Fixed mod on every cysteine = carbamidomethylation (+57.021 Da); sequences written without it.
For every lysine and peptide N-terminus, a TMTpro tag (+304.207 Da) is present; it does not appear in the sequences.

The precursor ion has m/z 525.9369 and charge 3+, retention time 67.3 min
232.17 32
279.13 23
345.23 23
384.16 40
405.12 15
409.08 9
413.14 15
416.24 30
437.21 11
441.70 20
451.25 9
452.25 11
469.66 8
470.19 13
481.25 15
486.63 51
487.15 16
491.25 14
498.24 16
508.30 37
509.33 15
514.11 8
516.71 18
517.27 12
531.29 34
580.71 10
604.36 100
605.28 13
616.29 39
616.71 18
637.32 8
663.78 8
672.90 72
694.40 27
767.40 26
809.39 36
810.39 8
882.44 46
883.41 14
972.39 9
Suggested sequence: DALYDYDAIGR
Posterior probability: 0.99
Modifications: only the fixed ones; Molecular formula: C64[13C]7H107N15[15N]2O23; Calculated mass: 1574.7901 Da; Error: -0.8 ppm; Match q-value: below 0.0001; Protein: MoxR-like ATPase (KY5_6770c, A0A291QJP4); Position in protein: 112-122; Species: Streptomyces formicae; Neutral mass: 1574.789 Da; Stretches of unproven order: D1-A2, G10-R11
Peak identities:
232.17 32 y2+
279.13 23 unknown
345.23 23 y3+
384.16 40 unknown
405.12 15 y7++
409.08 9 unknown
413.14 15 unknown
416.24 30 y4+
437.21 11 unknown
441.70 20 b5++
451.25 9 unknown
452.25 11 unknown
469.66 8 unknown
470.19 13 unknown
481.25 15 unknown
486.63 51 y8++
487.15 16 unknown
491.25 14 b2+
498.24 16 unknown
508.30 37 unknown
509.33 15 unknown
514.11 8 unknown
516.71 18 unknown
517.27 12 unknown
531.29 34 y5+
580.71 10 b7++
604.36 100 b3+
605.28 13 b3+ 13C
616.29 39 b8++
616.71 18 unknown
637.32 8 unknown
663.78 8 unknown
672.90 72 b9++
694.40 27 y6+
767.40 26 b4+
809.39 36 y7+
810.39 8 y7+ 13C
882.44 46 b5+
883.41 14 b5+ 13C
972.39 9 y8+

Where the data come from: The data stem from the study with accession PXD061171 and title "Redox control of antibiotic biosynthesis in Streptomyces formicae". Sample from Streptomyces formicae. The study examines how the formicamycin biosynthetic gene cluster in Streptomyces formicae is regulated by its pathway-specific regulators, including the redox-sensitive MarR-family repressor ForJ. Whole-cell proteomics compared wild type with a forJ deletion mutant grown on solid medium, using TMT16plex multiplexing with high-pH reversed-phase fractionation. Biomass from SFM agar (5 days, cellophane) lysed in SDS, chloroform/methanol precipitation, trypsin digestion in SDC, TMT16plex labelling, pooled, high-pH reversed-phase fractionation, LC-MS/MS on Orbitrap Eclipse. The sample: material: whole-cell biomass; medium: SFM agar; time: 5 days growth. Proteins were digested with trypsin. Precursors were fragmented using CID; instrument: Orbitrap Eclipse. The fragment scans are low resolution (about ±0.5 m/z).